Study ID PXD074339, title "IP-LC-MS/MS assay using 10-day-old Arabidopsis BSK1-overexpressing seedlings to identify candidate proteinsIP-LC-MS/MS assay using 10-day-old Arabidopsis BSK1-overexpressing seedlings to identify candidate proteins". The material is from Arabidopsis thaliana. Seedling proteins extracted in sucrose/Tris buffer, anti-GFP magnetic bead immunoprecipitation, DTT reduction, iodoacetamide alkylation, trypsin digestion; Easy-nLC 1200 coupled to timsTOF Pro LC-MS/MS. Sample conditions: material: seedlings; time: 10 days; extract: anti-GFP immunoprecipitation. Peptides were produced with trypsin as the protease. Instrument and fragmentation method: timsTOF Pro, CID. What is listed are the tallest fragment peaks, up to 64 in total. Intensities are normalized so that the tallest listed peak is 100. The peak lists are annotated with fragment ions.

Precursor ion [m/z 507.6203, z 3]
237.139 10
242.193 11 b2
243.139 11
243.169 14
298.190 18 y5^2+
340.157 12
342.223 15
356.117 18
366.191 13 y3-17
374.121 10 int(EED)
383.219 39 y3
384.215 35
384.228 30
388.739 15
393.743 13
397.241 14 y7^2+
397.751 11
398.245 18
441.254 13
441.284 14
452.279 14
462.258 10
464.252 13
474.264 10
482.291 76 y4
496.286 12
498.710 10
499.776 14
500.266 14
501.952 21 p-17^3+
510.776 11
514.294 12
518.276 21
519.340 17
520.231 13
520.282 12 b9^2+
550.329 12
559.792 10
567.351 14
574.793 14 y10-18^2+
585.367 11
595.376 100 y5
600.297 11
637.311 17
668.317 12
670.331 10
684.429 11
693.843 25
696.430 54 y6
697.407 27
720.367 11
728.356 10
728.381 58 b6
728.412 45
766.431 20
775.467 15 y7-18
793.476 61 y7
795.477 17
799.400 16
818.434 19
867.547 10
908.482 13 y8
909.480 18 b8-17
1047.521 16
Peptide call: KLLEEDPTLVHAR
Reliability: 90%
Not ruled out: none
Molecular formula: C67H113N19O21; Calculated monoisotopic mass: 1519.8358 Da; Explained intensity: 43%; Bond coverage: 7 of 12